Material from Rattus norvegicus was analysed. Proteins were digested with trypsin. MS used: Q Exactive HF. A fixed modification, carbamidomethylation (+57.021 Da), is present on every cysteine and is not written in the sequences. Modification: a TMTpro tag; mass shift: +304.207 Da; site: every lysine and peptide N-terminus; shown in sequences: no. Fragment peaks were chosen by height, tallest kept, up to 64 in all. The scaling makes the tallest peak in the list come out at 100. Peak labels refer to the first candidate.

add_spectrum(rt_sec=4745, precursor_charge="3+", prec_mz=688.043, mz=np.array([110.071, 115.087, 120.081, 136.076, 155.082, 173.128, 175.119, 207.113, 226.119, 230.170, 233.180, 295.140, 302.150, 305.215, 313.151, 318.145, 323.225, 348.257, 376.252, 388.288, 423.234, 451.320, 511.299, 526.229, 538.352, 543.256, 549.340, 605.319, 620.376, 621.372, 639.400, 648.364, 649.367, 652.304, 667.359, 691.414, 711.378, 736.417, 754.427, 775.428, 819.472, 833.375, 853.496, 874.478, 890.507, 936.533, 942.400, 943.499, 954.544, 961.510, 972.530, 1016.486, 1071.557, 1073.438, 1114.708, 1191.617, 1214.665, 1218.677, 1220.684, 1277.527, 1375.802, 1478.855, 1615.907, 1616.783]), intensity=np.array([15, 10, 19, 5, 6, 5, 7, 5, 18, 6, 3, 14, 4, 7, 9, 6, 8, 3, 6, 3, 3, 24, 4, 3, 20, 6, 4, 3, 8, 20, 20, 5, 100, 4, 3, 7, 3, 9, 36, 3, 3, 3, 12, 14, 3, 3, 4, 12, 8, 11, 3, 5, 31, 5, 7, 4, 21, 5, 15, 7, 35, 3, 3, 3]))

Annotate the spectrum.
y1 +K 451.32 | y2 +S 538.35 | y3 +T 639.40 | y4 +D 754.43 | y5 +V 853.50 | y6 +T 954.54 | b1 +A 376.25 | b3 +CI 649.37 | b5 +PQ 874.48 | b6 +S 961.51 | y4-H2O 736.42 | y6-H2O 936.53 | b6-H2O 943.50 | b8-H2O 1191.62 | a1 348.26 | a3 621.37 | internal-PQ 226.12 | internal-PQS-H2O 295.14 | internal-PQS 313.15 | Imm-F 120.08 | whole tag 305.22

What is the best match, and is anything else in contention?
ACIPQSFTVDTSK
Posterior probability: 99%

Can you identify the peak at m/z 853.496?
Identity of m/z 853.496: y5 - the last 5 residues (VDTSK), charge 1+.

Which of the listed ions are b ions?
b1, b3, b5 and b6.

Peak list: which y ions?
y1, y2, y3, y4, y5 and y6.